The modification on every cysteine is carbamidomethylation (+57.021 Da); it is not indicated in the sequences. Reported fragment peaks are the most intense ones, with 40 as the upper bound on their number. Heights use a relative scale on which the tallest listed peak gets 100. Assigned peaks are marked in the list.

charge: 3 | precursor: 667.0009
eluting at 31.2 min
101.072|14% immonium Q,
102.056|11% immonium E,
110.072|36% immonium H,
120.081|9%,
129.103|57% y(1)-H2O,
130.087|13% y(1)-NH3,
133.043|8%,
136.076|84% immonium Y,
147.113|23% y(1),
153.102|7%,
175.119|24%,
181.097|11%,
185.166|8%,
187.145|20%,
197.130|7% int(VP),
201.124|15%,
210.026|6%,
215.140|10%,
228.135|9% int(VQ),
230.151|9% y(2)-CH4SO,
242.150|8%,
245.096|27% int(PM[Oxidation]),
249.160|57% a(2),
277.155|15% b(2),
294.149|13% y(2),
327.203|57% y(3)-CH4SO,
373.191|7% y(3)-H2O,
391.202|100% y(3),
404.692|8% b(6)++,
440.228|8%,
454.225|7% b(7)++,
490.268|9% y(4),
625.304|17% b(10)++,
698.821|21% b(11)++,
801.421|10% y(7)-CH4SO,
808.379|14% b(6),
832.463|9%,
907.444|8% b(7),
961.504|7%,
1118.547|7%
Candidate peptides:
- LYEQHHVVQDM[Oxidation]LVPM[Oxidation]K (confidence 99%)
Share of listed intensity explained: 80%
Bonds covered: 9 of 15
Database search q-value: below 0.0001
From protein: Delta(24)-sterol reductase (DHCR24, Q15392)
Order not fixed by the main ion series: L1-Y2, E3-H6, V8-D10

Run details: Sample conditions: organism: Homo sapiens; hepatitis C virus; strain: Huh7.5; material: cell lysate streptavidin pull-down; extract: biotinylated proteins, streptavidin enrichment, in-gel trypsin digest. The protease here was trypsin. Measured on Q Exactive (HCD).